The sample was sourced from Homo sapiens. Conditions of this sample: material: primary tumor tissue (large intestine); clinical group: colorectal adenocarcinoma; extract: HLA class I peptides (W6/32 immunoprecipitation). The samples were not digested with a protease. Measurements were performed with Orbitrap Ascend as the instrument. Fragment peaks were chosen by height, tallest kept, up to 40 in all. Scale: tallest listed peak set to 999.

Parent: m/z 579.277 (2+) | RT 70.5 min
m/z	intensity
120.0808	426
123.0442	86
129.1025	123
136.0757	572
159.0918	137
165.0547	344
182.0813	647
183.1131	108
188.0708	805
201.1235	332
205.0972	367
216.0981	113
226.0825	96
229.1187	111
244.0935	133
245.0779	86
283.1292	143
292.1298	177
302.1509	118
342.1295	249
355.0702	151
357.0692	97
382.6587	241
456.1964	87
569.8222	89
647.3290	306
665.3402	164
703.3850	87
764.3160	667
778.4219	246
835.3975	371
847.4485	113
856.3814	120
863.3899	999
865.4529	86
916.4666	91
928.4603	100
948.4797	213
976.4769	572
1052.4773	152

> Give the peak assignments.
182.0813 y1 | 245.0779 b2 | 764.3160 b6 | 382.6587 b6 2+ | 863.3899 b7 | 976.4769 b8 | 292.1298 b5-H2O 2+ | 835.3975 a7 | 948.4797 a8 | 136.0757 immonium Y

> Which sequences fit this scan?
DEERAYVLY - firm